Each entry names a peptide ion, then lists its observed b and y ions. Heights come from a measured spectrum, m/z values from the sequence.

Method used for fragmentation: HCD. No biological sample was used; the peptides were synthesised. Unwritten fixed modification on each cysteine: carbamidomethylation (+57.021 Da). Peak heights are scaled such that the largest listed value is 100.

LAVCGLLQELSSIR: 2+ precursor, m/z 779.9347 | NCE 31
175.119/27 <y1>
185.128/62 <b2>
284.197/24 <b3>
375.235/16 <y3>
444.228/28 <b4>
462.267/43 <y4>
575.351/21 <y5>
614.333/25 <b6>
638.340/34 <y11^2+>
687.874/25 <y12^2+>
704.394/37 <y6>
727.417/11 <b7>
832.452/72 <y7>
945.536/100 <y8>
1058.620/22 <y9>
1115.642/76 <y10>
1275.673/58 <y11>
1374.741/9 <y12>

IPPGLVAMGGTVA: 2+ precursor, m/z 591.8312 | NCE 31
189.123/70 <y2>
211.144/49 <b2>
365.218/32 <b4>
478.302/19 <b5>
577.371/54 <b6>
648.408/88 <b7>
779.448/100 <b8>
836.470/27 <b9>
893.491/58 <b10>
994.539/92 <b11>

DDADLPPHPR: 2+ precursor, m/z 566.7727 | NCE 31
175.119/4 <y1>
231.061/17 <b2>
272.172/14 <y2>
302.098/11 <b3>
302.172/22 <y5^2+>
358.714/3 <y6^2+>
409.231/4 <y3>
417.125/38 <b4>
451.746/1 <y8^2+>
506.283/16 <y4>
530.209/5 <b5>
603.336/100 <y5>
716.420/14 <y6>
831.447/11 <y7>
861.374/1 <b8>
902.484/4 <y8>

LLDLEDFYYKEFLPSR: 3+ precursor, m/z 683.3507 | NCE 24
175.119/1 <y1>
180.106/1 <y3^2+>
227.175/22 <b2>
342.202/9 <b3>
359.204/5 <y3>
438.751/1 <y7^2+>
455.286/2 <b4>
472.288/2 <y4>
520.282/1 <y8^2+>
584.329/1 <b5>
601.814/1 <y9^2+>
619.356/2 <y5>
675.348/3 <y10^2+>
699.356/1 <b6>
715.348/1 <b11^2+>
732.862/6 <y11^2+>
748.399/2 <y6>
788.882/1 <b12^2+>
797.383/15 <y12^2+>
845.424/1 <b13^2+>
846.424/1 <b7>
853.925/14 <y13^2+>
876.494/1 <y7>
893.951/1 <b14^2+>
911.438/100 <y14^2+>
967.980/13 <y15^2+>
1009.488/1 <b8>
1039.557/1 <y8>
1172.551/1 <b9>
1202.620/1 <y9>